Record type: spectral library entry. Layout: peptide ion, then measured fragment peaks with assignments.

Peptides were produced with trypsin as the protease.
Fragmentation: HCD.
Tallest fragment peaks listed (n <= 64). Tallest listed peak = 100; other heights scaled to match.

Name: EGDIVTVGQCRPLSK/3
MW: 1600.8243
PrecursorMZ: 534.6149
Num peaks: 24
169.061 19 b2-H2O+
173.128 86 VT-CO internal
183.149 27 PL-CO internal
185.163 12
201.123 44 VT internal
211.145 12 PL internal
234.145 12 y2+
284.088 18 b3-H2O+
302.100 21 b3+
369.178 61
397.173 10 b4-H2O+
421.220 14
444.739 32 y8++
468.253 9
494.274 28 y9++
544.797 32 y10++
594.336 18 y11++
703.387 17 y6+
858.453 15
871.454 13 y8-NH3+
888.471 100 y8+
890.466 13
987.535 38 y9+
1088.599 11 y10+
Match probability: 99%